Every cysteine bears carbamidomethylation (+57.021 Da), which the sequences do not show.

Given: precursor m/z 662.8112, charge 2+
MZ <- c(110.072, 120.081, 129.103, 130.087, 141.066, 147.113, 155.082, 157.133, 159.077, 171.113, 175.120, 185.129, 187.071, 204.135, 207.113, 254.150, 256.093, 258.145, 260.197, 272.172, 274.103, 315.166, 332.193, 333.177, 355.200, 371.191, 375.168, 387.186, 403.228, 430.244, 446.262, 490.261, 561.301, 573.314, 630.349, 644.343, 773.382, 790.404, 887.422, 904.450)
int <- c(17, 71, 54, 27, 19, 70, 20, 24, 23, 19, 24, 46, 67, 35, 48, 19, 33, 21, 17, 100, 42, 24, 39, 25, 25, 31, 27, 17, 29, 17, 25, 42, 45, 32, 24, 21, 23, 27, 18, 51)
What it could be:
1. ADSFNQTASAGQK [0.99]
PTMs: none
Elemental formula: C54H85N17O22
Calculated mass: 1323.6055 Da
Matched intensity: 54%
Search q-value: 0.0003
Measured neutral mass: 1323.608 Da
Peaks accounted for: 147.11 is y1, 332.19 is y3, 403.23 is y4, 490.26 is y5, 561.30 is y6, 790.40 is y8, 904.45 is y9, 187.07 is b2, 274.10 is b3, 129.10 is y1-H2O, 130.09 is y1-NH3, 258.15 is y2-NH3, 315.17 is y3-NH3, 644.34 is y7-H2O, 773.38 is y8-NH3, 887.42 is y9-NH3, 256.09 is b3-H2O, 159.08 is a2, 120.08 is F immonium

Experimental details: Species listed for the study: Caenorhabditis elegans and Homo sapiens. The proteins had been digested by trypsin. Instrument: Q Exactive HF (fragmentation by HCD).